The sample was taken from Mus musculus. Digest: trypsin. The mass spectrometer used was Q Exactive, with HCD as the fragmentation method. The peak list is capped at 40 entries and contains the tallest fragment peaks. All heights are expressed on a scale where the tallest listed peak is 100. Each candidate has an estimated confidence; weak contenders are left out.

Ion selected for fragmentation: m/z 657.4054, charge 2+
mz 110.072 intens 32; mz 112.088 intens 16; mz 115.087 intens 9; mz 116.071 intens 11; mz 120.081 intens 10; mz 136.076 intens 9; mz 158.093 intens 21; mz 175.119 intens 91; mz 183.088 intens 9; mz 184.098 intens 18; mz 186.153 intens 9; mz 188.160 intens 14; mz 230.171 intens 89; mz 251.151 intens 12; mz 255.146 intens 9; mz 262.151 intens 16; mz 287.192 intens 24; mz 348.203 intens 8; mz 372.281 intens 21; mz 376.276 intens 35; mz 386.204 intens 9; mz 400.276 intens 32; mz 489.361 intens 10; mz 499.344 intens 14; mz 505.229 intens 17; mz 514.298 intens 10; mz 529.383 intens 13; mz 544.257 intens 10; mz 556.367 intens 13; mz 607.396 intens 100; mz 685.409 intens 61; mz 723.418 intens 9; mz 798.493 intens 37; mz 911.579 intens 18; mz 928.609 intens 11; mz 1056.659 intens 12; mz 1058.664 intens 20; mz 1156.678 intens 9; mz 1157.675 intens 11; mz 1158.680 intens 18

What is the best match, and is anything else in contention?
[TMT6plex]-GLVGEIIK[Succinyl]R, 90%

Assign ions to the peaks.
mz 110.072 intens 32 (none); mz 112.088 intens 16 (immonium R-NH3); mz 115.087 intens 9 (none); mz 116.071 intens 11 (none); mz 120.081 intens 10 (none); mz 136.076 intens 9 (none); mz 158.093 intens 21 (y1-NH3); mz 175.119 intens 91 (y1); mz 183.088 intens 9 (none); mz 184.098 intens 18 (none); mz 186.153 intens 9 (none); mz 188.160 intens 14 (none); mz 230.171 intens 89 (tag ion); mz 251.151 intens 12 (none); mz 255.146 intens 9 (none); mz 262.151 intens 16 (none); mz 287.192 intens 24 (b1); mz 348.203 intens 8 (none); mz 372.281 intens 21 (a2); mz 376.276 intens 35 (none); mz 386.204 intens 9 (y2-NH3); mz 400.276 intens 32 (b2); mz 489.361 intens 10 (none); mz 499.344 intens 14 (b3); mz 505.229 intens 17 (none); mz 514.298 intens 10 (none); mz 529.383 intens 13 (none); mz 544.257 intens 10 (none); mz 556.367 intens 13 (b4); mz 607.396 intens 100 (none); mz 685.409 intens 61 (b5); mz 723.418 intens 9 (none); mz 798.493 intens 37 (b6); mz 911.579 intens 18 (b7); mz 928.609 intens 11 (none); mz 1056.659 intens 12 (none); mz 1058.664 intens 20 (none); mz 1156.678 intens 9 (none); mz 1157.675 intens 11 (none); mz 1158.680 intens 18 (none)

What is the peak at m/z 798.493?
That peak, m/z 798.493, is b6: the first 6 residues (GLVGEI), charge 1+.

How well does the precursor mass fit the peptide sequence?
Calculated m/z: 657.4031; error: +3.4 ppm.

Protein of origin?
Nucleoside diphosphate kinase A (Nme1, P15532), residues 19 to 27; the same sequence is also encoded elsewhere (other genes: 3).

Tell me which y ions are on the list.
y1.